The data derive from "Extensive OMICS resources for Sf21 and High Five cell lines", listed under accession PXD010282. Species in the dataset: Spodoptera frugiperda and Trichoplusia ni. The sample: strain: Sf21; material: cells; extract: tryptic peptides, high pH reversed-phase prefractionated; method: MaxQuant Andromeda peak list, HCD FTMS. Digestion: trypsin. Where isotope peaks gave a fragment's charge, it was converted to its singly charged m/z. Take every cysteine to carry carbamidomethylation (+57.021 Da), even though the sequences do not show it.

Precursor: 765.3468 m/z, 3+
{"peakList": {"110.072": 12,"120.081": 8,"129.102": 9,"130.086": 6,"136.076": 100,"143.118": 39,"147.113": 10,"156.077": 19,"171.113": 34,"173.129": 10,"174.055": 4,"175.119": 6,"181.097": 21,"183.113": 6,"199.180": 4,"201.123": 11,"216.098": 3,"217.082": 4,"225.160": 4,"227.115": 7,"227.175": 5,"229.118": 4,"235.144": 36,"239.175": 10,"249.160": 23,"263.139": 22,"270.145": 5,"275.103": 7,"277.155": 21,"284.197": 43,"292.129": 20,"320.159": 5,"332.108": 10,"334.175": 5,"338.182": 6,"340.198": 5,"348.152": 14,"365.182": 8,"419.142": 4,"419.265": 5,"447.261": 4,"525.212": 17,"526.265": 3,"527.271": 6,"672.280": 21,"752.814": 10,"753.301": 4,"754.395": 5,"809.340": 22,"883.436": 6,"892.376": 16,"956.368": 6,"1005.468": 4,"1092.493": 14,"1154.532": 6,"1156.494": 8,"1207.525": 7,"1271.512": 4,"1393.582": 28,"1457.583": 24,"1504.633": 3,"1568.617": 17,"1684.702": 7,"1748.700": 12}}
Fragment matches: 147.11 (y1); 365.18 (y2); 525.21 (y3); 672.28 (y4); 809.34 (y5); 956.37 (y6); 1156.49 (y8); 1271.51 (y9); 1457.58 (y11); 1748.70 (y13); 171.11 (b2); 284.20 (b3); 447.26 (b4); 129.10 (y1-H2O); 130.09 (y1-NH3); 348.15 (y2-NH3); 892.38 (y6-CH4SO); 1005.47 (y7-CH4SO); 1092.49 (y8-CH4SO); 1207.53 (y9-CH4SO); 1393.58 (y11-CH4SO); 1568.62 (y12-NH3); 1684.70 (y13-CH4SO); 143.12 (a2); 419.27 (a4); 173.13 (internal-SL-CO); 183.11 (internal-SL-H2O); 199.18 (internal-LL-CO); 201.12 (internal-SL); 227.18 (internal-LL); 235.14 (internal-YV-CO); 249.16 (internal-LY-CO); 263.14 (internal-YV); 277.16 (internal-LY); 292.13 (internal-YQ); 332.11 (internal-EDS); 110.07 (immonium H); 120.08 (immonium F); 136.08 (immonium Y)
Suggested sequence: GLLYVYQGEDSLM(ox)HFCW(diox)K [0.90]
Modified residues: oxidation on M13 and dioxidation on W17; Formula: C104H148N24O31S2; Monoisotopic mass: 2293.0184 Da; Intensity explained: 80%; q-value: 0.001